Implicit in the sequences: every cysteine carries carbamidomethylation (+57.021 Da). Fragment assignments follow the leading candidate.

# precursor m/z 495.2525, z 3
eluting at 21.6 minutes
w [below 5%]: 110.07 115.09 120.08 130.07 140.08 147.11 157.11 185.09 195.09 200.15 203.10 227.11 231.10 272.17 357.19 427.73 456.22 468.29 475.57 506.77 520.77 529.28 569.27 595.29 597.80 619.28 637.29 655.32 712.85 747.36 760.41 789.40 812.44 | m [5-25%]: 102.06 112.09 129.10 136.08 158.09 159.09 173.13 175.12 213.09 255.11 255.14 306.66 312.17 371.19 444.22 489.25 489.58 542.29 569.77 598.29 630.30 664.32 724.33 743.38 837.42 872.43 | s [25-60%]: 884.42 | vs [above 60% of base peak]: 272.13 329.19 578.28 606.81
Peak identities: 102.06 is immonium E; 112.09 is immonium R-NH3; 157.11 is y1-H2O; 158.09 is y1-NH3; 159.09 is immonium W; 175.12 is y1; 185.09 is int(PS); 213.09 is int(DP); 255.11 is b2-NH3; 255.14 is y2-NH3; 272.13 is b2; 272.17 is y2; 306.66 is b5^2+; 312.17 is y3-NH3; 329.19 is y3; 371.19 is b6^2+; 427.73 is b7^2+; 444.22 is y4; 456.22 is b4; 489.25 is precursor-H2O^3+; 489.58 is precursor-NH3^3+; 520.77 is b8^2+; 569.27 is b9-H2O^2+; 569.77 is b9-NH3^2+; 578.28 is b9^2+; 595.29 is b5-NH3; 597.80 is y10-H2O^2+; 598.29 is y10-NH3^2+; 606.81 is y10^2+; 630.30 is y5; 655.32 is b11^2+; 664.32 is y11^2+; 724.33 is b6-NH3; 743.38 is y6; 837.42 is b7-NH3; 872.43 is y7
Peptide: RDPSRELWDGPR - 0.99
Mods: none
Chemical formula: C63H98N22O20
Calculated monoisotopic mass: 1482.7328 Da
Precursor error: +1.9 ppm
Intensity explained: 80%
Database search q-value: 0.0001
Species: Homo sapiens
Neutral mass: 1482.736 Da

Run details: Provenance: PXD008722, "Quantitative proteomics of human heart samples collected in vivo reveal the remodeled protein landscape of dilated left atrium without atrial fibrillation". Sample organism: Homo sapiens. The proteins had been digested by trypsin. Recorded with HCD fragmentation (instrument: Q Exactive).